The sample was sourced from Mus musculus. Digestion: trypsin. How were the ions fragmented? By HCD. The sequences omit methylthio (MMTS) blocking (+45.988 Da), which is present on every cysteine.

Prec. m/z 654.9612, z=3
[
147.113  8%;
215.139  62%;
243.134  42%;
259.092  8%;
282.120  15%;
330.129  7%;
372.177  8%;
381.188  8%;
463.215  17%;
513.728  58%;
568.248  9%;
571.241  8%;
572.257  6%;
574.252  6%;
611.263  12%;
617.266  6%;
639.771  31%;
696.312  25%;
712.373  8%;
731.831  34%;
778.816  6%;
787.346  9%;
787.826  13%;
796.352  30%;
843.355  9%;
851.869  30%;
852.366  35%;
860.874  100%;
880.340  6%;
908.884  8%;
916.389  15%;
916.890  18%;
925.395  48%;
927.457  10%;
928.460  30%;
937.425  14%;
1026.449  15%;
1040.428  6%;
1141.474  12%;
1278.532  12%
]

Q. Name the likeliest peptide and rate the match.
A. LEEEALHDYREDSNDK
ID confidence: confident

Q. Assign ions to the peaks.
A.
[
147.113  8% y1;
215.139  62% a2;
243.134  42% b2;
259.092  8% int. EE;
282.120  15% ?;
330.129  7% int. EEA;
372.177  8% b3;
381.188  8% ?;
463.215  17% y4;
513.728  58% y8 2+;
568.248  9% ?;
571.241  8% y9 2+;
572.257  6% b5;
574.252  6% y14 3+;
611.263  12% ?;
617.266  6% y15 3+;
639.771  31% y10 2+;
696.312  25% y11 2+;
712.373  8% ?;
731.831  34% y12 2+;
778.816  6% ?;
787.346  9% y13-H2O 2+;
787.826  13% ?;
796.352  30% y13 2+;
843.355  9% ?;
851.869  30% y14-H2O 2+;
852.366  35% y14-NH3 2+;
860.874  100% y14 2+;
880.340  6% ?;
908.884  8% b15 2+;
916.389  15% y15-H2O 2+;
916.890  18% y15-NH3 2+;
925.395  48% y15 2+;
927.457  10% ?;
928.460  30% ?;
937.425  14% b8;
1026.449  15% y8;
1040.428  6% ?;
1141.474  12% y9;
1278.532  12% y10
]